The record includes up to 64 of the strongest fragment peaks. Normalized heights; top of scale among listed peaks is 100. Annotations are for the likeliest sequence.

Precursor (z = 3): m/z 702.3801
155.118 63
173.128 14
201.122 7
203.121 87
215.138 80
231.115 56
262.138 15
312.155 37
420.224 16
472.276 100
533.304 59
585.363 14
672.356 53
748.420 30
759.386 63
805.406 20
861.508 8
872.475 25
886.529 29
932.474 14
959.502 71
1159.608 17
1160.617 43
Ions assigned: 203.121 -> a2, 231.115 -> b2, 262.138 -> y2, 472.276 -> y4, 585.363 -> y5, 672.356 -> y12-NH3^2, 748.420 -> y6, 861.508 -> y7
Best candidate: VMVATKDGQSNLLYLPLDK
Confidence in the match: 90%
Mods: none; Calculated monoisotopic mass: 2104.1238 Da; Error: -2.5 ppm; Bonds covered: 6 of 18; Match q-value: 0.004; Taxon: Pseudomonas putida; Neutral mass: 2104.118 Da; Order taken from the database: V1-M2, V3-L12, P16-L17, D18-K19

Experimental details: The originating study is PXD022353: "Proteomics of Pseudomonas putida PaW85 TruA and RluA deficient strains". Material from Pseudomonas putida KT2440 was analysed. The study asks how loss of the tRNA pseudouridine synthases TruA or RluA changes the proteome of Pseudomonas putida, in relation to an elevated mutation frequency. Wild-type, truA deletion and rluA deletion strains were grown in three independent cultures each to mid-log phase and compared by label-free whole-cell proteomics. Conditions of this sample: strain: PaW85 (KT2440 isogenic); material: whole cells; genotype: wild type; medium: M9 glucose + casamino acids; time: mid-log phase. The sample was digested using trypsin. Instrument | LTQ Orbitrap XL.